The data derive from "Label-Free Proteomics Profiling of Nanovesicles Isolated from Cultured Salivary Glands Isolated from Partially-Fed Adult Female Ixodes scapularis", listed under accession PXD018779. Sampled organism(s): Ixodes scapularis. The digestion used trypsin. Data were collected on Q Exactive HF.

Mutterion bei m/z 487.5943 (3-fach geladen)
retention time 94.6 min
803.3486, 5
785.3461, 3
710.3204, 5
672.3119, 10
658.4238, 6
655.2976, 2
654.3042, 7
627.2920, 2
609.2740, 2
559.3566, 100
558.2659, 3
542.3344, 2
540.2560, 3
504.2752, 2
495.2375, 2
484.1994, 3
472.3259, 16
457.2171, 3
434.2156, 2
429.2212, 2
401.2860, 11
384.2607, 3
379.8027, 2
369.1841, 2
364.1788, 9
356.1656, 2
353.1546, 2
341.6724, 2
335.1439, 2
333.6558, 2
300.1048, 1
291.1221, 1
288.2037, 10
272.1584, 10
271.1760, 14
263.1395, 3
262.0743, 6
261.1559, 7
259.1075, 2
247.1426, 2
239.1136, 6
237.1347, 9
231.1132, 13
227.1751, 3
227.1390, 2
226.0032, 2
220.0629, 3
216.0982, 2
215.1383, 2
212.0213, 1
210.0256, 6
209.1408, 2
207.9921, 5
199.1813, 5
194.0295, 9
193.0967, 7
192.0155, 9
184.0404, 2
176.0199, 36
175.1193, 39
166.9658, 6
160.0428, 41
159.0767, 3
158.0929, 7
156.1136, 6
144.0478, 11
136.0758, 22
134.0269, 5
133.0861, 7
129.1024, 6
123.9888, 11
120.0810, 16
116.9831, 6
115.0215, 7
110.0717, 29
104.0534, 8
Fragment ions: y(1) at 175.1193, y(2) at 288.2037, y(3) at 401.2860, y(4) at 472.3259, y(5) at 559.3566, y(6) at 658.4238, b(4) at 457.2171, b(5) at 558.2659, b(6) at 672.3119, b(7) at 803.3486, b(9)^2 at 495.2375, y(1)-17 at 158.0929, y(2)-17 at 271.1760, y(3)-17 at 384.2607, y(5)-17 at 542.3344, b(5)-18 at 540.2560, b(6)-18 at 654.3042, b(7)-18 at 785.3461, a(2) at 193.0967, internal SA at 159.0767, internal IL-28 at 199.1813, internal VH-28 at 209.1408, internal TN at 216.0982, internal IL at 227.1751, internal VH at 237.1347, internal HT at 239.1136, internal YV at 263.1395, internal SAI at 272.1584, internal HTN-18 at 335.1439, internal HTN at 353.1546, internal HTNM at 484.1994, imm M at 104.0534, imm H at 110.0717, imm Y at 136.0758
Leading candidate: GYVHTNMVSAILR
ID confidence: very strong, 99%
Also possible: none
Elemental formula: C64H105N19O18S | Monoisotopic mass: 1459.7606 Da | Error: +0.3 ppm | Matched intensity: 57% | Cleavages seen: 9 of 12 | Order taken from the database: G1-H4